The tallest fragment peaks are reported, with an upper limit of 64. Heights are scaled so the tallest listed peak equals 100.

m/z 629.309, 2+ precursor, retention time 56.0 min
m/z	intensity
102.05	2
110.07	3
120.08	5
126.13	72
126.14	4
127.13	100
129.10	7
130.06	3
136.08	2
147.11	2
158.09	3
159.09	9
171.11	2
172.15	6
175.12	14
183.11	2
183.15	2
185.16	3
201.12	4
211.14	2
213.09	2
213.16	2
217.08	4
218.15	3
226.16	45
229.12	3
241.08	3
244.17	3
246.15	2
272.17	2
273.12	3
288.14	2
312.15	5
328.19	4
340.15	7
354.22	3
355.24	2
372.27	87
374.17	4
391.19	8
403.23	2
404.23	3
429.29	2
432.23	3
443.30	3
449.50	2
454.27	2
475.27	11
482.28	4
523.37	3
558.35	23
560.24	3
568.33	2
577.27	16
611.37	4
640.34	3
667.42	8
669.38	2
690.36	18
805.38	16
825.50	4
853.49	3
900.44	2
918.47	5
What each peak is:
175.12	y1 +R
391.19	y3 +TD
577.27	y4 +W
690.36	y5 +L
805.38	y6 +D
918.47	y7 +L
241.08	b2 +[Gln->pyro-Glu]-QE
340.15	b3 +V
158.09	y1-NH3
273.12	y2-NH3
374.17	y3-NH3
560.24	y4-NH3
213.09	a2
312.15	a3
328.19	internal VLD
102.05	imm E
159.09	imm W
Candidate: [Gln->pyro-Glu]-QEVLDLWTDR
Estimated probability: 99%
PTMs: cyclisation to pyroglutamate on the N-terminus | Intensity explained: 21% | Cleavages seen: 7 of 9 | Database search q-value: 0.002 | From protein: Carbamoyltransferase (KCV87_03995, A0A1U9Y7R5) | Residues: 654-663 | Measured neutral mass: 1256.603 Da

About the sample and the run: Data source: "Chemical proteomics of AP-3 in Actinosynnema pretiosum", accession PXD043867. The sample was taken from Actinosynnema pretiosum. Sample details: strain: ATCC 31280; material: mycelium cell lysate; genotype: wild type; extract: photoaffinity probe pull-down, streptavidin enrichment; tmt mix: dead-YNE control probe (126) and QG-YNE AP-3 probe (127). The sample was digested using trypsin. Recorded with HCD fragmentation (instrument: Orbitrap Fusion Lumos).